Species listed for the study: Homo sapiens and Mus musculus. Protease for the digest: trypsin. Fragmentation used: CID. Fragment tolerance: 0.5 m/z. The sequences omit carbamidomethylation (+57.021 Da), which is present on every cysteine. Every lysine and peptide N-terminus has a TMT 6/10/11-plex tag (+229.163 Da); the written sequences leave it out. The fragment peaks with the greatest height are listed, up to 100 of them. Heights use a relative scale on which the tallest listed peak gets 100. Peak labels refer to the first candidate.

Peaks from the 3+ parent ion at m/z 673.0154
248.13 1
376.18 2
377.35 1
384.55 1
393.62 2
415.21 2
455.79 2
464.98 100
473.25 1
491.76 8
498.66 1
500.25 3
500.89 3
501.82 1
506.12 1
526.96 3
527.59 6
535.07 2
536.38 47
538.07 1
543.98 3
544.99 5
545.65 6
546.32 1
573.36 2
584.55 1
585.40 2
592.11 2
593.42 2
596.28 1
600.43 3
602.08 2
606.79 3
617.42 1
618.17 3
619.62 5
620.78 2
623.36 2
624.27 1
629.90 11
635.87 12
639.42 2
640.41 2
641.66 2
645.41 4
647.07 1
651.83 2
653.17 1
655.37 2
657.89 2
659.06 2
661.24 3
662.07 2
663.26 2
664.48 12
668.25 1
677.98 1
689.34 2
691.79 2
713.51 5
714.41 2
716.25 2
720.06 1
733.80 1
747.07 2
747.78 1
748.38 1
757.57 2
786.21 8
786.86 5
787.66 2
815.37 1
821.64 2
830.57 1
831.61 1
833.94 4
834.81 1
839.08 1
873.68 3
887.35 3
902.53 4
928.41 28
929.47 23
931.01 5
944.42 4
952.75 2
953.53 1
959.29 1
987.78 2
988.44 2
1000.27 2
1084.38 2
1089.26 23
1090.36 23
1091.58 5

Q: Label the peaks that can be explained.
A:
663.26: y_4
928.41: y_7 +PPA
464.98: y_7^2
635.87: y_11^2
664.48: y_12^2 +G
1089.26: b_11
716.25: y_5-H2O
536.38: b_11-H2O^2

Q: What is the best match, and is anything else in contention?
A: {"GSGGDSGPSSAPPAASEK": 0.95}

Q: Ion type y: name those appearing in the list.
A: y4, y7, y11 and y12.

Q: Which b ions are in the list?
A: b11.

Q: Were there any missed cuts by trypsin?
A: Missed cleavages: none.